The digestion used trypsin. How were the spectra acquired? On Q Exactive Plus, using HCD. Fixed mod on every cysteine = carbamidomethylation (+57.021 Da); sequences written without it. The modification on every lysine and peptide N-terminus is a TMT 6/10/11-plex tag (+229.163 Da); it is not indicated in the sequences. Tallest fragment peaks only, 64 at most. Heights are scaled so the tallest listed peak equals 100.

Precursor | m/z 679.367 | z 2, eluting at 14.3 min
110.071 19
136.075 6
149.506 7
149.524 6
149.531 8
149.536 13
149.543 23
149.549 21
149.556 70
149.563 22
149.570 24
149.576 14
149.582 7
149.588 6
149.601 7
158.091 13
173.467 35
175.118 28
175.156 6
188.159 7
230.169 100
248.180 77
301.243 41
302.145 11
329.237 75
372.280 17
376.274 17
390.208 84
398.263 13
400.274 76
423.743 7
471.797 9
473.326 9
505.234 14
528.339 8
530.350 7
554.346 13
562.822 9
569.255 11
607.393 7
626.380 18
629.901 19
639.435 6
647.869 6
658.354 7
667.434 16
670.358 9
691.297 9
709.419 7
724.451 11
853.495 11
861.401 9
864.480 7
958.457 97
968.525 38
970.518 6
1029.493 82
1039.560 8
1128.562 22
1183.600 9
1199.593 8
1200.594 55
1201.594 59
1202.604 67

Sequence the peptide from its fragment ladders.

The precursor ion at m/z 679.367 carries charge 2+, so its neutral mass is 1356.719 Da.

y ladder, read from the C-terminal end, beginning with water plus a proton (19.018):
y1 175.118: +156.100 = R
y? 390.208: +215.090 = maybe N + T, or Q + S; order not shown
y? 505.234: +115.026 = D
y? 691.297: +186.063 = maybe W, or A + D, or E + G; order not shown
y? 861.401: +170.104 = maybe A + V, or G + L/I; order not shown
y? 958.457: +97.056 = P
y? 1029.493: +71.036 = A
Gap from the last y ion to MH+: 328.23 = V with the terminal +229.16

The b ladder begins at 1.007 (a proton) and is read from the N-terminus:
b1 329.237: +328.230 = V with the terminal +229.16
b2 400.274: +71.037 = A
b4 554.346: +154.072 = maybe G + P; order not shown
b5 667.434: +113.088 = L/I
b6 724.451: +57.017 = G
b7 853.495: +129.044 = E
b8 968.525: +115.030 = D
b9 1039.560: +71.035 = A
b11 1183.600: +144.040 = maybe G + S; order not shown
Mass difference, last b ion to MH+ minus H2O: 156.12 = R

Across the two ladders, b 554.346 to the complement of y 861.401: 57.01 = G

So far the sequence reads VAPGLGEDA(144.040 Da)R, with masses in place of the unread parts. Leu and Ile weigh the same, so both are written L.

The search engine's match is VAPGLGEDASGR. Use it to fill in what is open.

SG accounts for the 144.040 gap (calc. 144.053).
Whole peptide: calculated 1356.720 Da, measured 1356.719.

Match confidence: 99%
Explained peaks:
m/z 175.118: y1
m/z 390.208: y4
m/z 505.234: y5
m/z 691.297: y7
m/z 861.401: y9
m/z 958.457: y10
m/z 1029.493: y11
m/z 329.237: b1
m/z 400.274: b2
m/z 554.346: b4
m/z 667.434: b5
m/z 724.451: b6
m/z 853.495: b7
m/z 968.525: b8
m/z 1039.560: b9
m/z 1183.600: b11
m/z 158.091: y1-NH3
m/z 302.145: y3-NH3
m/z 301.243: a1
m/z 372.280: a2
m/z 639.435: a5
m/z 670.358: p-H2O^2
m/z 569.255: int(PGLGED)
m/z 230.169: whole tag